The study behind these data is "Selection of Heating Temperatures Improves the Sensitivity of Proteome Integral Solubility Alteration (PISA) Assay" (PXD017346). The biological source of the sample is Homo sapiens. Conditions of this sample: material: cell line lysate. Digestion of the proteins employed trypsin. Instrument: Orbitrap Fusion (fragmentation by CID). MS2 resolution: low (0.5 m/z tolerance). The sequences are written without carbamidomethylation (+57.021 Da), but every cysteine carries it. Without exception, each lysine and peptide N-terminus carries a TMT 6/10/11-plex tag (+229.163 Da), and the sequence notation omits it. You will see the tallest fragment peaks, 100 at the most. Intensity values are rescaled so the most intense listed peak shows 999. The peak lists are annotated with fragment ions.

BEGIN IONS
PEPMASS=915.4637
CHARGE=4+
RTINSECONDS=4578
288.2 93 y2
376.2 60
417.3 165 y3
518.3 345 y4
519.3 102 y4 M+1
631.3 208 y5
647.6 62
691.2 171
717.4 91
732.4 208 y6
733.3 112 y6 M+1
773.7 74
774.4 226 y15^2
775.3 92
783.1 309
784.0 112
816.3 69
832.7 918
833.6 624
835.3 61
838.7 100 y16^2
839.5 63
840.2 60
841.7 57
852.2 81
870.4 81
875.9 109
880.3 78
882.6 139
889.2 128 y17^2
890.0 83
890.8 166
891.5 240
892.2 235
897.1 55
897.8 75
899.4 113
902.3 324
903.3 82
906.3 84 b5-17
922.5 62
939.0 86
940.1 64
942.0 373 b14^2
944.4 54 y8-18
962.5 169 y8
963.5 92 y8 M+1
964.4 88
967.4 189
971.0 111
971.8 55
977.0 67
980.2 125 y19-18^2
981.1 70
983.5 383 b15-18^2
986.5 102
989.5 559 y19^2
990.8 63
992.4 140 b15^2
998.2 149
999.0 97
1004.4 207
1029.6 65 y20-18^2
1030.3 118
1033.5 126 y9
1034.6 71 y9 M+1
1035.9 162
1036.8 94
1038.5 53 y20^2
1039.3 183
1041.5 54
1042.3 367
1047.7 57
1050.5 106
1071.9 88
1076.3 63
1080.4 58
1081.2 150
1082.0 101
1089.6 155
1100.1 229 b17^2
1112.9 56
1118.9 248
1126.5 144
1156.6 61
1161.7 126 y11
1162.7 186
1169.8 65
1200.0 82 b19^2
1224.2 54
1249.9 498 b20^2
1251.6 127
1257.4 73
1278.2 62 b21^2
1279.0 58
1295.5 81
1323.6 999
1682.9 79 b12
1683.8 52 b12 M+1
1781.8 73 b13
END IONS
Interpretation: YWSQQ[Deamidated]IEESTTVVTTQSAEVGAAETTLTELR (0.40); YWSQ[Deamidated]QIEESTTVVTTQSAEVGAAETTLTELR (0.35)
Precursor neutral mass: 3657.826 Da